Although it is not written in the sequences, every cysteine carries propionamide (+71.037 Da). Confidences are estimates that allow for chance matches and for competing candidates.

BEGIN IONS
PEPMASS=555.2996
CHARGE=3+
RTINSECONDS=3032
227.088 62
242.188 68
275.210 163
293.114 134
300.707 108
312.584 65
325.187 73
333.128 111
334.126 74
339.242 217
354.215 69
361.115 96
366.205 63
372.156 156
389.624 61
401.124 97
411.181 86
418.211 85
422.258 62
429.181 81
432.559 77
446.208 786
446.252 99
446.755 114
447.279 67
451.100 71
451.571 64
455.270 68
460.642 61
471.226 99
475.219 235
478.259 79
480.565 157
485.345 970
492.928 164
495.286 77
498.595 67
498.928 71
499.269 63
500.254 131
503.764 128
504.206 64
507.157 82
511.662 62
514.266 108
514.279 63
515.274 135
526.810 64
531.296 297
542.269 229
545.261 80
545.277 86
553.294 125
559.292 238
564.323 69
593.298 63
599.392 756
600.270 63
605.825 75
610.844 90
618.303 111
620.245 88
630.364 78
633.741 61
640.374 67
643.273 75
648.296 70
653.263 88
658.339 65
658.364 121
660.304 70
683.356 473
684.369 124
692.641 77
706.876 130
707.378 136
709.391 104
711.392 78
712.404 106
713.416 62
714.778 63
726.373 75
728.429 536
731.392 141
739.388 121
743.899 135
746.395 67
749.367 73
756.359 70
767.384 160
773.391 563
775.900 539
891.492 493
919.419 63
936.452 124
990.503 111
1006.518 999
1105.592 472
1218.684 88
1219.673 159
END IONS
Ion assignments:
275.210 → y2
485.345 → y4
599.392 → y5
728.429 → y6
891.492 → y7
446.252 → y7^2+
1006.518 → y8
503.764 → y8^2+
1105.592 → y9
553.294 → y9^2+
1218.684 → y10
683.356 → y11^2+
498.595 → y12^3+
775.900 → y13^2+
446.208 → b4
559.292 → b5
658.364 → b6
773.391 → b7
936.452 → b8
711.392 → y6-17
743.899 → y13-64^2+
767.384 → y13-17^2+
429.181 → b4-17
542.269 → b5-17
709.391 → b7-64
756.359 → b7-17
919.419 → b8-17
418.211 → a4
531.296 → a5
630.364 → a6
242.188 → int(LK)
293.114 → int(YE)
325.187 → int(NPL)
339.242 → int(PLK)
504.206 → int(YENP)
498.928 → y12^3+ isotope
Possible peptides:
1. LGQM[Oxidation]IVDYENPLKK - 0.99
PTMs: oxidation on M4; Taxon: Homo sapiens

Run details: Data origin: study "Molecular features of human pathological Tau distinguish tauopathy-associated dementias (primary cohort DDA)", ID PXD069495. The specimen is from Homo sapiens. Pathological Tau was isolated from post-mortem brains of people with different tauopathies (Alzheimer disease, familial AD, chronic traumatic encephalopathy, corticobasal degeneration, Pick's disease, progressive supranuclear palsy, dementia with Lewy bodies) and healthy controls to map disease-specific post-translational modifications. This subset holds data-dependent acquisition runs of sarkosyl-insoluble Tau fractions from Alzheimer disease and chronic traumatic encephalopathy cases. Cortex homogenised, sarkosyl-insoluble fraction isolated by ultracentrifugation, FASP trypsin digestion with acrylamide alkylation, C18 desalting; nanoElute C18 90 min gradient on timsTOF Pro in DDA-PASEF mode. Protein digestion was performed with trypsin. For these measurements the instrument was timsTOF Pro.